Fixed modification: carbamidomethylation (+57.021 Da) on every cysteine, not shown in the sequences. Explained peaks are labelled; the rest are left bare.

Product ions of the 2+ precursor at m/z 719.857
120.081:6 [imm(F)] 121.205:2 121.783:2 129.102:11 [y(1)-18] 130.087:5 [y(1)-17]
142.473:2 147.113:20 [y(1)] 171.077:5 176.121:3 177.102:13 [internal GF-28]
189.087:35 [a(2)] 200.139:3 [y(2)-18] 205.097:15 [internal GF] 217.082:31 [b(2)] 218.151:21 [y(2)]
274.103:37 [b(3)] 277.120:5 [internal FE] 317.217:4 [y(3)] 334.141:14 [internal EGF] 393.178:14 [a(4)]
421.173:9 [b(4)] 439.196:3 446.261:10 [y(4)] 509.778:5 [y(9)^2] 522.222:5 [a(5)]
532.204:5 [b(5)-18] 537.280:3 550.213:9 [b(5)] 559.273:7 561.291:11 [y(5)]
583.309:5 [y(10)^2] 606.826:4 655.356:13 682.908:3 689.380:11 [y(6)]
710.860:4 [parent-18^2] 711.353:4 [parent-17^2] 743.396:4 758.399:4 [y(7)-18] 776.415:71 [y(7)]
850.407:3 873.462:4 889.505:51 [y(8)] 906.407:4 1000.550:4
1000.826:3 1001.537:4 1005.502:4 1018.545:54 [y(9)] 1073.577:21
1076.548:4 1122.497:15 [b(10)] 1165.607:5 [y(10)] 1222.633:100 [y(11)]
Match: SEGFEISKDEVAK [99%]
PTMs: none
Elemental formula: C62H99N15O24
Backbone bonds with an ion: 11 of 12
Precursor neutral mass: 1437.699 Da

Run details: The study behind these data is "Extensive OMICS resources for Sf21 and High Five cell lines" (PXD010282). The study covers Spodoptera frugiperda and Trichoplusia ni. Conditions of this sample: strain: High Five; material: cells; extract: tryptic peptides, high pH reversed-phase prefractionated; method: MaxQuant Andromeda peak list, HCD FTMS. The enzyme used for digestion was trypsin. Fragment peaks have been charge-reduced to 1+ wherever their charge could be determined.